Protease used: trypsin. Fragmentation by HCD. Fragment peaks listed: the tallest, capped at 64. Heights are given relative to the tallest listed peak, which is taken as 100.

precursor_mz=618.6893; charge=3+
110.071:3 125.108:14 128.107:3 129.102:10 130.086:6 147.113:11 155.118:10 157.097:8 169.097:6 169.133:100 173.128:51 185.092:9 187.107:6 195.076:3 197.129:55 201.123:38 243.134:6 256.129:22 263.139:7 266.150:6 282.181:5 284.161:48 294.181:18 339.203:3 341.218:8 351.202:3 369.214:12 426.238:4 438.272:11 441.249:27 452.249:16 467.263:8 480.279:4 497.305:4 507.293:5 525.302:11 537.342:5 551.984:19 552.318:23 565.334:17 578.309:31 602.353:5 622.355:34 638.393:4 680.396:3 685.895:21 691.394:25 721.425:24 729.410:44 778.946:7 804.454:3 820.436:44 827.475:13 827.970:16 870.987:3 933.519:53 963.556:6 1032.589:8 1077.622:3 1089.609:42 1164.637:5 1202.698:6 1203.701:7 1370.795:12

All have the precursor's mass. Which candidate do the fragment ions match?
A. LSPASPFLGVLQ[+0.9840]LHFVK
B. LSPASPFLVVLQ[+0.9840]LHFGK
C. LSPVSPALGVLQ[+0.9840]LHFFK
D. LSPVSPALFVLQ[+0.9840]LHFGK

C

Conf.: 0.99
Peak annotations: {"PV-CO internal": 169.133, "PV internal": 197.129, "y7": 933.519, "a2": 173.128, "SPV internal": 284.161, "y13²⁺": 729.410, "y6": 820.436, "y9": 1089.609, "b2": 201.123, "y4": 578.309, "y3": 441.249, "y5": 691.394, "y15³⁺ 13C": 552.318, "SPA internal": 256.129, "y12²⁺": 685.895, "y15³⁺": 551.984, "y2": 294.181, "PVSPAL internal": 565.334, "y15²⁺ 13C": 827.970, "PVSPA internal": 452.249, "y15²⁺": 827.475, "SPAL internal": 369.214, "y12": 1370.795, "PALGV internal": 438.272, "y1": 147.113, "y1-H2O": 129.102, "SP internal": 185.092, "y8": 1032.589, "GV internal": 157.097, "y7²⁺": 467.263, "ALGV internal": 341.218, "y10 13C": 1203.701, "y14²⁺": 778.946, "SPV-H2O internal": 266.150, "y10": 1202.698, "LQ[+0.9840] internal": 243.134, "y1-NH3": 130.086, "VS internal": 187.107, "PA internal": 169.097, "PAL internal": 282.181, "PALG internal": 339.203, "y16²⁺": 870.987, "imm H": 110.071, "b9-H2O": 804.454}